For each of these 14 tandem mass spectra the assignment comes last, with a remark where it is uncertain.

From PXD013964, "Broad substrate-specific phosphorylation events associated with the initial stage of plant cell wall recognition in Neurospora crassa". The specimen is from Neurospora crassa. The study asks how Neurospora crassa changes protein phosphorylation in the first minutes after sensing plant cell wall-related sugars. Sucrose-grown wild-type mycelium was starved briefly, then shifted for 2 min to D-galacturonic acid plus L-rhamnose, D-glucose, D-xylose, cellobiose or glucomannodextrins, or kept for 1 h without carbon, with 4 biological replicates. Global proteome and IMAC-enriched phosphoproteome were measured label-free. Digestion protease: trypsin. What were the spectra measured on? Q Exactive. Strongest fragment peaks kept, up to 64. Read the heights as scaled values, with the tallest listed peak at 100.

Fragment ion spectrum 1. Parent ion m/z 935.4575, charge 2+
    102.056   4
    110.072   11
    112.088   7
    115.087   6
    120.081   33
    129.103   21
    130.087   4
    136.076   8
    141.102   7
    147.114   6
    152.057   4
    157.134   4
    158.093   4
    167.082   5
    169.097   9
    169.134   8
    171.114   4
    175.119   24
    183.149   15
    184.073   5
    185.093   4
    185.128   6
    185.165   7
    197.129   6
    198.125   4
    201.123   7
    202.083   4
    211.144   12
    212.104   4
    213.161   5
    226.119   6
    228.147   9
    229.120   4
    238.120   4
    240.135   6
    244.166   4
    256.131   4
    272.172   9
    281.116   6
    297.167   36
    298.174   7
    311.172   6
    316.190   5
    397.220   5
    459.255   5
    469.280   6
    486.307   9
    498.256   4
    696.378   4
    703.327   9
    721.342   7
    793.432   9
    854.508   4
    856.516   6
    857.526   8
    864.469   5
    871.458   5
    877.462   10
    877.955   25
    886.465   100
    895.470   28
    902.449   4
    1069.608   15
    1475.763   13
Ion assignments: imm(H) (110.072); imm(R-NH3) (112.088); y1-NH3 (158.093); y1 (175.119); b2 (228.147); int. PAS-H2O (238.120); int. PAS (256.131); b3-H3PO4 (297.167); y4-NH3 (469.280); y4 (486.307); b7-H3PO4 (703.327); y8 (854.508); prec-H3PO4++ (886.465); y10 (1069.608); y14 (1475.763)
Best candidate: RAS(ph)PHGDSQPASIPITR
P(correct): 90%
Formula: C75H125N26O28P; Calculated monoisotopic mass: 1868.8894 Da; Bonds covered: 6 of 16; Observed mass: 1868.900 Da; Order not fixed by the main ion series: R1-A2, P4-D7, S8-Q9, P10-I13, P14-T16

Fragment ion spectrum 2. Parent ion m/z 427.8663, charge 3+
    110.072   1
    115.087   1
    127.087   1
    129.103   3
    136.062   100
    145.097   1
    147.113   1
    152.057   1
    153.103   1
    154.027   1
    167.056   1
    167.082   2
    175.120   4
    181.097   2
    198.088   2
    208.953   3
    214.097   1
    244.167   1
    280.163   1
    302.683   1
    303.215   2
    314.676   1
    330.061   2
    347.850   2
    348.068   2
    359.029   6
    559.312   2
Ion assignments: a2 (145.097); y1 (175.120); y2 (303.215)
Best candidate: TAT(ph)PPATSGDKR
P(correct): 50%
Other candidates: something else (50%)
Observed mass: 1280.577 Da

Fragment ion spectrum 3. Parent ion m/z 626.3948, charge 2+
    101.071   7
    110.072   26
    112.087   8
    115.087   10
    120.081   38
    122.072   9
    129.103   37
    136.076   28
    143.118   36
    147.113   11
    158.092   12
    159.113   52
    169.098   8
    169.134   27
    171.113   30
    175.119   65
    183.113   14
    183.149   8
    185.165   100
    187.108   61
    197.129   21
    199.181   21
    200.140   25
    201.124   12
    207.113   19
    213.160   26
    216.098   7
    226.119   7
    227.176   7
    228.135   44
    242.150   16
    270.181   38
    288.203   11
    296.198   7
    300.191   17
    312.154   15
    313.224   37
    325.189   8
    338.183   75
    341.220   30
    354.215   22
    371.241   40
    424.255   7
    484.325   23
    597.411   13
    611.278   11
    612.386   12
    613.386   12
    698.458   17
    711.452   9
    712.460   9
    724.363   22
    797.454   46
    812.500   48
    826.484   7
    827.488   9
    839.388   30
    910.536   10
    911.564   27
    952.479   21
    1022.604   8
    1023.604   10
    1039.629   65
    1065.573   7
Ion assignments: imm(R-NH3) (112.087); y1-NH3 (158.092); y1 (175.119); a2 (185.165); b2 (213.160); int. GAV (228.135); int. IGA (242.150); b3 (270.181); a4 (313.224); b4 (341.220); y3-NH3 (354.215); y3 (371.241); y4 (484.325); y5 (597.411); y6 (698.458); y7 (812.500); y8 (911.564); y10-NH3 (1022.604); y10-NH3 isotope (1023.604); y10 (1039.629)
Best candidate: VIGAVNTIIPVR
P(correct): 99%
Formula: C57H102N16O15; Calculated monoisotopic mass: 1250.7711 Da; Bonds covered: 9 of 11; Observed mass: 1250.775 Da; Order not fixed by the main ion series: V1-I2, P10-V11

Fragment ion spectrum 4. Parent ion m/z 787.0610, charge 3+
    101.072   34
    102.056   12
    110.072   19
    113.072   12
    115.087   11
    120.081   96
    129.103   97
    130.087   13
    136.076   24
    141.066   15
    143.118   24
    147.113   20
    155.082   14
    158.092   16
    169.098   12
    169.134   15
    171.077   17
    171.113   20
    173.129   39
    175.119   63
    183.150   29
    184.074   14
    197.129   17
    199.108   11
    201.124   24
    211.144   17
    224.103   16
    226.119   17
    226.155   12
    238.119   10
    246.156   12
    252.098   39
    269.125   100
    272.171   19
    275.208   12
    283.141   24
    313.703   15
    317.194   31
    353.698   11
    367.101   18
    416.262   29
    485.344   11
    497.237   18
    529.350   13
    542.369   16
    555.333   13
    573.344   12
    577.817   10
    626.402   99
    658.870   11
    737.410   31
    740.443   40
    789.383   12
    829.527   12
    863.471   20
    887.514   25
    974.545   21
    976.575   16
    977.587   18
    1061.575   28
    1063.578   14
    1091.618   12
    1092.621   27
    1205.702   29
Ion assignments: imm(F) (120.081); y1-NH3 (158.092); y1 (175.119); b2 (226.155); y2 (246.156); y6++ (313.703); y3 (317.194); y4 (416.262); y5 (529.350); b5-H2O (555.333); b5 (573.344); y6 (626.402); y7 (740.443); y8 (887.514); y9 (974.545); y10 (1061.575)
Best candidate: KPVFTPTTSTS(ph)ASSFNPIVAAR
P(correct): 25%
Other candidates: KPVFTPTTS(ph)TSASSFNPIVAAR (20%); KPVFTPTTST(ph)SASSFNPIVAAR (15%); KPVFTPT(ph)TSTSASSFNPIVAAR (15%); something else (25%)
The fragments leave the site open.
Observed mass: 2358.161 Da

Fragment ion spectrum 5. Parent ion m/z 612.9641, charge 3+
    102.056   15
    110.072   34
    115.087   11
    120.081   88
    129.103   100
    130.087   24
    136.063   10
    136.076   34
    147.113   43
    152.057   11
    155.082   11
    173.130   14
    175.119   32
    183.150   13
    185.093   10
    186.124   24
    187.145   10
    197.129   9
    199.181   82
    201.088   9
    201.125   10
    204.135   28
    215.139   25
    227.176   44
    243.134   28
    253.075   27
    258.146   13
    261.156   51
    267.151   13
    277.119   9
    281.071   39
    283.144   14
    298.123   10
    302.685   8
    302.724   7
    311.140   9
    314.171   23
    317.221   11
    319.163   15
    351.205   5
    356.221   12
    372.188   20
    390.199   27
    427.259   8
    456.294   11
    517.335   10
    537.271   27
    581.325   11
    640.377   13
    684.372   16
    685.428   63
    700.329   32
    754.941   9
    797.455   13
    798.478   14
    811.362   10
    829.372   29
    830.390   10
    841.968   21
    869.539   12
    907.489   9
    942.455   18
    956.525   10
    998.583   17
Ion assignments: imm(E) (102.056); imm(F) (120.081); y1-H2O (129.103); y1-NH3 (130.087); imm(Y) (136.076); y1 (147.113); b2 (186.124); y2 (204.135); y3 (261.156); int. LIE (356.221); y4-H2O (372.188); y4 (390.199); y5 (537.271); b7-H3PO4 (684.372); y6 (700.329); b8-H3PO4 (797.455); y7-H2O (811.362); y7 (829.372); y8 (942.455)
Best candidate: GKSQTS(ph)LLIEYFEGGK
P(correct): 45%
Other candidates: GKS(ph)QTSLLIEYFEGGK (30%); GKSQT(ph)SLLIEYFEGGK (20%)
The fragments leave the site open.
Observed mass: 1835.870 Da

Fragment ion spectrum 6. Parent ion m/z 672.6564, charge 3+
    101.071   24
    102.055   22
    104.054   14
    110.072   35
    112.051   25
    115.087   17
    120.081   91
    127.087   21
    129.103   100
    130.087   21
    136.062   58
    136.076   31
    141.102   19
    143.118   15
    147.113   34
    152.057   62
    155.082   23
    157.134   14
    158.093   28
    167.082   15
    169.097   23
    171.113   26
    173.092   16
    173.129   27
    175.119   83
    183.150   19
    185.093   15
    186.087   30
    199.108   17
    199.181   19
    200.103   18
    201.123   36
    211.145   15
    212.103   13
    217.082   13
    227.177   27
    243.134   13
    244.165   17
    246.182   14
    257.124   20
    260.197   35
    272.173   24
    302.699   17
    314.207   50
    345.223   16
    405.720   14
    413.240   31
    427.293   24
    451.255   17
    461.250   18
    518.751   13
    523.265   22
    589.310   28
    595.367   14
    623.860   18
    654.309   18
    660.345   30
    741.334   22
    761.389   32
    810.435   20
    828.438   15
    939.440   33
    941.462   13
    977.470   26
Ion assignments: imm(Q) (101.071); imm(E) (102.055); imm(F) (120.081); y1-NH3 (158.093); y1 (175.119); y4 (461.250); y5 (589.310); y6 (660.345); y7 (761.389); b8-H3PO4 (828.438); y9 (977.470)
Best candidate: S(ph)SFGRLPTISETAQNTAR
P(correct): 45%
Other candidates: SS(ph)FGRLPTISETAQNTAR (30%); SSFGRLPT(ph)ISETAQNTAR (10%)
The fragments leave the site open.
Observed mass: 2014.947 Da

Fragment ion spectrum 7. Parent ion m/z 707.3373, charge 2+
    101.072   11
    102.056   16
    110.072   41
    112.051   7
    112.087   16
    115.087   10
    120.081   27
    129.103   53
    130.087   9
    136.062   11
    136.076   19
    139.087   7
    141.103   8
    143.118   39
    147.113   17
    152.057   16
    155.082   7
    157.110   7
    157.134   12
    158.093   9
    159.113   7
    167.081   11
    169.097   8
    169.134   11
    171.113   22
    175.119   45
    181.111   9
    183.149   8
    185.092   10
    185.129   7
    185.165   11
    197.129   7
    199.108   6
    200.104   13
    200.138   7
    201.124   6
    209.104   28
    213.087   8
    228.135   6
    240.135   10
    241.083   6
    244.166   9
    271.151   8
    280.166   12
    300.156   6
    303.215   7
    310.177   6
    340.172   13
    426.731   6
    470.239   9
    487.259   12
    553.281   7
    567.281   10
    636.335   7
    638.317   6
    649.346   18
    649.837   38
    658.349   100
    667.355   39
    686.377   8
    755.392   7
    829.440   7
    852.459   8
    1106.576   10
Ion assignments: imm(Q) (101.072); imm(R-NH3) (112.087); imm(F) (120.081); y1-H2O (157.110); y1-NH3 (158.093); y1 (175.119); b2 (271.151); b3-H3PO4 (340.172); y4-NH3 (470.239); y4 (487.259); prec-H3PO4++ (658.349); b7-H3PO4 (829.440)
Best candidate: RNS(ph)QFTLPTNR
P(correct): 80%
Other candidates: RNSQFT(ph)LPTNR (5%)
The fragments leave the site open.
Observed mass: 1412.660 Da

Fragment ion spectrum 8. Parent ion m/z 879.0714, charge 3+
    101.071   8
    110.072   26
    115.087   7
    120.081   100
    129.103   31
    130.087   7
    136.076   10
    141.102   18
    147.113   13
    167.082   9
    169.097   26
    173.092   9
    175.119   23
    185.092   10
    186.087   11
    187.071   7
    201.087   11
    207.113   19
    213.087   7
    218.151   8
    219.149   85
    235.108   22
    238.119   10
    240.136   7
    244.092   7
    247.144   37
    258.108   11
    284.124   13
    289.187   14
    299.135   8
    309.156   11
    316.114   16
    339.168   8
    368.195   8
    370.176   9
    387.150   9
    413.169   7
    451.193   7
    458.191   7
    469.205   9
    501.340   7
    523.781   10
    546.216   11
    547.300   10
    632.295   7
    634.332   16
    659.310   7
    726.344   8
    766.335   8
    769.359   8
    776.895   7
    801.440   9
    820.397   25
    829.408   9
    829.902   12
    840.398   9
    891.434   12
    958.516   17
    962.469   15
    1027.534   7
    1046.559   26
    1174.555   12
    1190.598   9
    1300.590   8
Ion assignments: imm(F) (120.081); y1-H2O (129.103); y1-NH3 (130.087); y1 (147.113); a2 (173.092); b2 (201.087); y2 (218.151); int. APA (240.136); int. DAA (258.108); int. PAD (284.124); y3 (289.187); int. PSN (299.135); b3 (316.114); b4 (387.150); b5 (458.191); y5 (501.340); y10++ (523.781); int. PADFD (546.216); b9-H3PO4 (766.335); y17-NH3++ (829.408); y10 (1046.559)
Best candidate: AEDAAAS(ph)PAPASTPSNAPADFDLVAAK
P(correct): 45%
Other candidates: AEDAAASPAPAST(ph)PSNAPADFDLVAAK (25%); AEDAAASPAPASTPS(ph)NAPADFDLVAAK (10%); AEDAAASPAPAS(ph)TPSNAPADFDLVAAK (5%)
The fragments leave the site open.
Observed mass: 2634.192 Da

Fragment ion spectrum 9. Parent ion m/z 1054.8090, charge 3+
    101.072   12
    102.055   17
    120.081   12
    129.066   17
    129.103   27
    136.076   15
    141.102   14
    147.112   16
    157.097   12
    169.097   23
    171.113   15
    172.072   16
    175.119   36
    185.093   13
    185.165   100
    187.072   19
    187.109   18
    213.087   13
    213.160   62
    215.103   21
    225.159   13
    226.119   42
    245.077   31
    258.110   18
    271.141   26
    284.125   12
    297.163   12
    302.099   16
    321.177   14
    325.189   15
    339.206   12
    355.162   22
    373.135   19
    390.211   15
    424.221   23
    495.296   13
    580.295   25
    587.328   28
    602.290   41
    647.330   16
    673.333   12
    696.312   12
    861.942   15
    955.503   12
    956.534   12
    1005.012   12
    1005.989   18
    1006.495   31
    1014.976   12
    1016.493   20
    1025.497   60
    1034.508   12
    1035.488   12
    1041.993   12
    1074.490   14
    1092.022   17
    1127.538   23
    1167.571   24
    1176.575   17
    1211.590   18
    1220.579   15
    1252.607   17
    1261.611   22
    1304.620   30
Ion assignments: imm(Q) (101.072); imm(E) (102.055); y1 (175.119); a2 (185.165); b2 (213.160); int. PAG (226.119); int. AGE (258.110); int. DPA (284.125); int. PQV (325.189); int. PAGE (355.162); y8 (955.503); y19-H2O++ (1005.989); y19-H2O++ isotope (1006.495); y19++ (1014.976); y20-NH3++ (1041.993); y21-H3PO4++ (1092.022); y22-H3PO4++ (1127.538); y24-H3PO4++ (1220.579); y26-H3PO4++ (1304.620)
Best candidate: IVEDPAGEAT(ph)AGETAVEGTDVDENGRPQVR
P(correct): 45%
Other candidates: IVEDPAGEATAGETAVEGT(ph)DVDENGRPQVR (25%); IVEDPAGEATAGET(ph)AVEGTDVDENGRPQVR (20%)
The fragments leave the site open.
Observed mass: 3161.405 Da

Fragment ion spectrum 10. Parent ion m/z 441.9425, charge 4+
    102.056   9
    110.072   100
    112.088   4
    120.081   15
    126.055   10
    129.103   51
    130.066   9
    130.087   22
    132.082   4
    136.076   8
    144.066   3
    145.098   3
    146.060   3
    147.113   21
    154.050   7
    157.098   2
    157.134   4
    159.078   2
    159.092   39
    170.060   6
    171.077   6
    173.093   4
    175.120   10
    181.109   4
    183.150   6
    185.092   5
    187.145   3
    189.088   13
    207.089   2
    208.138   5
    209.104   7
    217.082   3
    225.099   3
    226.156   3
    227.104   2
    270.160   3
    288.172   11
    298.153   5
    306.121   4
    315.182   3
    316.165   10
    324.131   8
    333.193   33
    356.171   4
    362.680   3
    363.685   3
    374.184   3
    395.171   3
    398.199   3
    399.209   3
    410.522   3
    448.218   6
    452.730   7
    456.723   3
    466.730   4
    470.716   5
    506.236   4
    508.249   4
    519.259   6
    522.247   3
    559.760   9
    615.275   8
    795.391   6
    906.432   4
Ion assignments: imm(E) (102.056); imm(H) (110.072); imm(R-NH3) (112.088); imm(F) (120.081); y1-H2O (129.103); y1-NH3 (130.087); y1 (147.113); imm(W) (159.092); int. AH-CO (181.109); a2 (189.088); int. AH (209.104); b2 (217.082); y2-H2O (315.182); y2-NH3 (316.165); int. HAD (324.131); y2 (333.193); int. FAH (356.171); int. AHAD (395.171); y3 (448.218); b8-H3PO4++ (470.716); b9-H3PO4++ (506.236); y4 (519.259)
Best candidate: SES(ph)HDRVFAHADWK
P(correct): 85%
Other candidates: S(ph)ESHDRVFAHADWK (10%)
The fragments leave the site open.
Formula: C74H106N23O26P; Calculated monoisotopic mass: 1763.7417 Da; Bonds covered: 5 of 13; Observed mass: 1763.741 Da; Order not fixed by the main ion series: S1-E2, S3-H10

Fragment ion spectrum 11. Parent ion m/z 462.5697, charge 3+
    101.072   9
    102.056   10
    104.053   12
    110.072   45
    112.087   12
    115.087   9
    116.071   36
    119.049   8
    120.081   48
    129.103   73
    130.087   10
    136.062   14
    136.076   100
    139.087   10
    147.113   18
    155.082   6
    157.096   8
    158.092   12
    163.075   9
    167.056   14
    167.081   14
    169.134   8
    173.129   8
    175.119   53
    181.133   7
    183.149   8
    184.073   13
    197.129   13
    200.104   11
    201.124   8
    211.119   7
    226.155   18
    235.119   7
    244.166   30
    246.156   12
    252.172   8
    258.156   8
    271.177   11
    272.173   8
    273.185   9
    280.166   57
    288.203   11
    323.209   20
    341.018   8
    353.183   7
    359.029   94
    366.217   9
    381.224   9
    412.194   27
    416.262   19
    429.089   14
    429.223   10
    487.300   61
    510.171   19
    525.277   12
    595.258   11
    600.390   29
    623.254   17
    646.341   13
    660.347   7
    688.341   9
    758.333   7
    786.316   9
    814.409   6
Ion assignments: imm(Q) (101.072); imm(R-NH3) (112.087); imm(Y) (136.076); y1-NH3 (158.092); y1 (175.119); b2-NH3 (211.119); y2-NH3 (271.177); y2 (288.203); b4-H3PO4 (412.194); y3 (416.262); y4 (487.300); b4 (510.171); b5-H3PO4 (525.277); a5 (595.258); b5 (623.254); b6-H3PO4 (688.341); b6 (786.316)
Best candidate: ARS(ph)DLYLAQLR
P(correct): 99%
Formula: C57H97N18O20P; Calculated monoisotopic mass: 1384.6864 Da; Bonds covered: 7 of 10; Observed mass: 1384.687 Da; Order not fixed by the main ion series: A1-D4

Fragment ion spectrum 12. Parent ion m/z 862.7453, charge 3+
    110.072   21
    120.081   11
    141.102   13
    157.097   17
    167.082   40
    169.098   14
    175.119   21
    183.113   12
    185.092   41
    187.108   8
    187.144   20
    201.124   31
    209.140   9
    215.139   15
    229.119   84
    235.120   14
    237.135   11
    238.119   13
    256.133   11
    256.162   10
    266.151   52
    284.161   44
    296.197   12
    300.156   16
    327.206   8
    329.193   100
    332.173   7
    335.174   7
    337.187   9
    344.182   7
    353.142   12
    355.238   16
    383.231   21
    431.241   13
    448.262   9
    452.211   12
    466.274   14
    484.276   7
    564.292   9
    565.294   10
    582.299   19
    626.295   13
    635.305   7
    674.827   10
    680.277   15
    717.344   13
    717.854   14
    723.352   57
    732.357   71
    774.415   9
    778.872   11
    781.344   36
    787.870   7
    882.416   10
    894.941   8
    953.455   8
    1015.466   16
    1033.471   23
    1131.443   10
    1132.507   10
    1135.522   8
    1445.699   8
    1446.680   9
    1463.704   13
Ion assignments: imm(H) (110.072); int. AP-CO (141.102); int. PS-CO (157.097); int. PS-H2O (167.082); int. AP (169.098); y1 (175.119); int. PS (185.092); int. SV (187.108); int. TI-CO (187.144); a2 (201.124); int. HV-CO (209.140); int. TI (215.139); b2 (229.119); int. PH (235.120); int. HV (237.135); int. PSV-H2O (266.151); int. PSV (284.161); b3 (300.156); y3 (329.193); int. PPH (332.173); int. TIE (344.182); int. PSVV (383.231); int. PPHV (431.241); int. PSVVT (484.276); b6-H2O (565.294); y6-H3PO4 (582.299); y13-H3PO4++ (635.305); y6 (680.277); y15-H3PO4++ (732.357); y15++ (781.344); y11-H3PO4 (1033.471); y11 (1131.443); y22-NH3++ (1135.522); y15-H3PO4 (1463.704)
Best candidate: IDAPSVVTIEPPHVSGSGYPSS(ph)PGR
P(correct): 70%
Other candidates: IDAPSVVTIEPPHVSGSGYPS(ph)SPGR (15%)
The fragments leave the site open.
Observed mass: 2585.214 Da

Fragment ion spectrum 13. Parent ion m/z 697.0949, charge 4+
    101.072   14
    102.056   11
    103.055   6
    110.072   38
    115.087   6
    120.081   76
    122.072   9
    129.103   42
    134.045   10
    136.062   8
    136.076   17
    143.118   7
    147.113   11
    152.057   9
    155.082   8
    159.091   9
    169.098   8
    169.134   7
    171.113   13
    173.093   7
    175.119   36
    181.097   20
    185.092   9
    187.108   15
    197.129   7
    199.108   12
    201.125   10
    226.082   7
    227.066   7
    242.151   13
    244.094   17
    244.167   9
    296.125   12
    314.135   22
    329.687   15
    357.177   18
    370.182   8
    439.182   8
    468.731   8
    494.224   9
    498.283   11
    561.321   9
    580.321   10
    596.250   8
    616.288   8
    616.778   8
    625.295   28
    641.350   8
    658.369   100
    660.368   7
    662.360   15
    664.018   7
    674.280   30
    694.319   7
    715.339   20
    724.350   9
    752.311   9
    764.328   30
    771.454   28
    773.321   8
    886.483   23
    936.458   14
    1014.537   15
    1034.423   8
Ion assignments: imm(Q) (101.072); imm(E) (102.056); imm(W) (159.091); int. PT-CO (171.113); y1 (175.119); int. PT-H2O (181.097); int. PS (185.092); int. PT (199.108); int. LQ (242.151); int. QD (244.094); int. DPT-H2O (296.125); int. DPT (314.135); y5++ (329.687); int. LQD (357.177); b4-H3PO4 (370.182); int. PPED (439.182); b9-H3PO4++ (468.731); b5-H3PO4 (498.283); y4 (561.321); b5 (596.250); b11++ (616.778); b12-H3PO4++ (625.295); y5-NH3 (641.350); y5 (658.369); b12++ (674.280); b14-H3PO4++ (724.350); b14-H2O++ (764.328); y6 (771.454); b14++ (773.321); y7 (886.483); b9-H3PO4 (936.458); y8 (1014.537); b9 (1034.423)
Best candidate: RGS(ph)SKPPEDPTDPTLLQDIPSWLR
P(correct): 55%
Other candidates: RGSS(ph)KPPEDPTDPTLLQDIPSWLR (40%)
The fragments leave the site open.
Observed mass: 2784.350 Da

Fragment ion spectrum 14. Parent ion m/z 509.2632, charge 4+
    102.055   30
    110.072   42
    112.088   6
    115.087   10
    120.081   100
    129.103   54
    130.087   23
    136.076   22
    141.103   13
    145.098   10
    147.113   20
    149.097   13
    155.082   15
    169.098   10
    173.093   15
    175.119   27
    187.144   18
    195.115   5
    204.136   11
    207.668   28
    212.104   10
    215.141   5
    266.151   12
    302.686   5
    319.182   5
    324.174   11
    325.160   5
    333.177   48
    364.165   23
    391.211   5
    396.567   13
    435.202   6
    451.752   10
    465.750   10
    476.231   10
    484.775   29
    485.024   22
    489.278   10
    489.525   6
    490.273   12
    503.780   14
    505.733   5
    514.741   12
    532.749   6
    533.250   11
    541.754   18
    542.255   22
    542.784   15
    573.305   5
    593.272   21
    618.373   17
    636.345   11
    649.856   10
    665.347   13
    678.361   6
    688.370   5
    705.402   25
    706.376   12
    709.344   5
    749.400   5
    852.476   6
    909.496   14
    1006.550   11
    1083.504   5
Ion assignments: imm(E) (102.055); imm(R-NH3) (112.088); imm(Y) (136.076); y1 (175.119); prec-H3PO4++++ (484.775); prec-H3PO4++++ isotope (485.024); y13-H3PO4++ (649.856); y6 (678.361); y7 (749.400)
Best candidate: RRPEVAARPAT(ph)AGPYSVR
P(correct): 50%
Other candidates: something else (50%)
Observed mass: 2033.024 Da